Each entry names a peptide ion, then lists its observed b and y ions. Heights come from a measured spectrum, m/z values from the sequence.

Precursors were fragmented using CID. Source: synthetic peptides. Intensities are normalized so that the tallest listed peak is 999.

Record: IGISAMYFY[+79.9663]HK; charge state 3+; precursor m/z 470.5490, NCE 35
171.113 20 b2
284.172 10 y2
337.639 20 y4²⁺
419.170 20 y5²⁺
442.266 110 b5
484.690 10 y6²⁺
520.209 40 y7²⁺
527.201 20 y3
620.267 420 y9²⁺
648.778 999 y10²⁺
674.270 20 y4
837.333 20 y5

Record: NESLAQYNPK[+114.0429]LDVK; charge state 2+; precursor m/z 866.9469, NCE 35
244.093 20 b2
246.181 50 y2
331.125 60 b3
361.208 160 y3
444.209 40 b4
474.292 130 y4
515.246 120 b5
545.798 20 y8²⁺
609.828 40 y9²⁺
643.305 140 b6
645.346 100 y10²⁺
701.888 170 y11²⁺
716.430 60 y5
744.360 20 b12²⁺
745.404 340 y12²⁺
793.894 30 b13²⁺
806.368 250 b7
809.925 210 y13²⁺
813.483 999 y6
920.411 240 b8
927.526 859 y7
1017.464 20 b9
1090.589 899 y8
1218.648 500 y9
1259.601 100 b10
1289.685 659 y10
1372.686 200 b11
1402.769 80 y11
1487.713 260 b12
1489.801 50 y12
1586.781 70 b13

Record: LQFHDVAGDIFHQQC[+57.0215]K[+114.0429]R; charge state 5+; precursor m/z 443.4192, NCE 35
175.119 20 y1
242.150 130 b2
263.642 20 b4²⁺
321.156 60 b5²⁺
353.177 10 y4²⁺
370.690 40 b6²⁺
373.182 30 y7³⁺
406.208 40 b7²⁺
410.877 170 y8³⁺
417.257 80 y2
434.719 100 b8²⁺
449.219 50 y9³⁺
460.895 20 b12³⁺
468.226 80 y10³⁺
485.735 70 y6²⁺
492.233 220 b9²⁺
503.581 20 b13³⁺
524.928 20 y12³⁺
526.277 999 b4
546.267 20 b14³⁺
548.775 20 b10²⁺
559.270 240 y7²⁺
563.271 20 y13³⁺
577.287 20 y3
599.611 20 b15³⁺
608.957 20 y14³⁺
615.812 140 y8²⁺
641.304 20 b5
657.980 20 y15³⁺
673.325 130 y9²⁺
680.323 30 b16³⁺
701.836 130 y10²⁺
737.354 90 y11²⁺
740.373 20 b6

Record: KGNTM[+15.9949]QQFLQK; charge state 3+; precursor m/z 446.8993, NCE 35
147.113 210 y1
268.166 70 y4²⁺
275.171 460 y2
300.167 40 b3
332.195 100 y5²⁺
338.658 350 b6²⁺
388.255 509 y3
396.224 200 y6²⁺
401.214 80 b4
402.687 689 b7²⁺
469.742 70 y7²⁺
476.221 260 b8²⁺
520.266 60 y8²⁺
532.763 300 b9²⁺
535.324 999 y4
548.250 260 b5
577.287 10 y9²⁺
596.793 759 b10²⁺
605.798 30 y10²⁺
663.382 330 y5
676.308 100 b6
791.441 260 y6
804.367 70 b7
951.435 60 b8
1064.519 20 b9

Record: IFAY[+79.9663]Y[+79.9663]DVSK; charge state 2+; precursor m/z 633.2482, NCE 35
234.145 30 y2
261.160 210 b2
332.197 40 b3
333.213 40 y3
346.139 10 y5²⁺
448.240 30 y4
467.653 60 y6²⁺
503.172 440 y7²⁺
575.227 100 b4
576.706 559 y8²⁺
691.270 90 y5
818.256 50 b5
933.283 50 b6
934.299 250 y6
1005.337 999 y7
1032.352 20 b7
1119.384 40 b8
1152.405 60 y8